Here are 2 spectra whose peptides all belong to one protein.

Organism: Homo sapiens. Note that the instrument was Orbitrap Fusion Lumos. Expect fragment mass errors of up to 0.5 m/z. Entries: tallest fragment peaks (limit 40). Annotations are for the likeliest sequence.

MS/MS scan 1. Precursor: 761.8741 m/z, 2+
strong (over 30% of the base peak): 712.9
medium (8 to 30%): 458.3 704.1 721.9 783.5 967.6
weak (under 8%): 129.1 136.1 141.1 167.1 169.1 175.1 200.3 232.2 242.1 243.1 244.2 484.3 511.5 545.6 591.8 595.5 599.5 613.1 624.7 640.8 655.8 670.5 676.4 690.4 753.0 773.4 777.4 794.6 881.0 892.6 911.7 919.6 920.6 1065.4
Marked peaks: 712.9 = precursor-H3PO4++, 458.3 = y4, 967.6 = b8-H3PO4, 591.8 = y10-H3PO4++, 232.2 = y2, 777.4 = y6-H2O, 243.1 = b2, 753.0 = precursor-H2O++, 175.1 = y1, 640.8 = y10++, 484.3 = b4, 892.6 = y7, 794.6 = y7-H3PO4
Peptide call: LELQFPRT(ph)PEGR 99%

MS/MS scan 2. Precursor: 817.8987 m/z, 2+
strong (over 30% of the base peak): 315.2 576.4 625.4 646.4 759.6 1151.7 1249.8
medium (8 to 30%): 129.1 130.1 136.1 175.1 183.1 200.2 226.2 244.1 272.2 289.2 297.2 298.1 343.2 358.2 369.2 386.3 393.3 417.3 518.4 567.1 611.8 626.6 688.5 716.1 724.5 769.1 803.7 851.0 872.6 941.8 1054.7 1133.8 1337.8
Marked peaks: 1151.7 = y11-H3PO4, 576.4 = y11-H3PO4++, 315.2 = b3, 759.6 = y7, 646.4 = y6, 625.4 = y11++, 1249.8 = y11, 518.4 = y5, 200.2 = b2, 289.2 = y3, 769.1 = precursor-H3PO4++, 369.2 = b4-NH3, 386.3 = b4, 183.1 = b2-NH3, 872.6 = y8, 1337.8 = y13-H3PO4, 417.3 = y4, 358.2 = a4, 298.1 = b3-NH3, 175.1 = y1, 272.2 = y3-NH3, 1054.7 = y10-H3PO4, 297.2 = b3-H2O
Peptide call: AQDAPLS(ph)LLQTQGGR 99%

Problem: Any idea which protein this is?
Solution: Nestin (NES, P48681).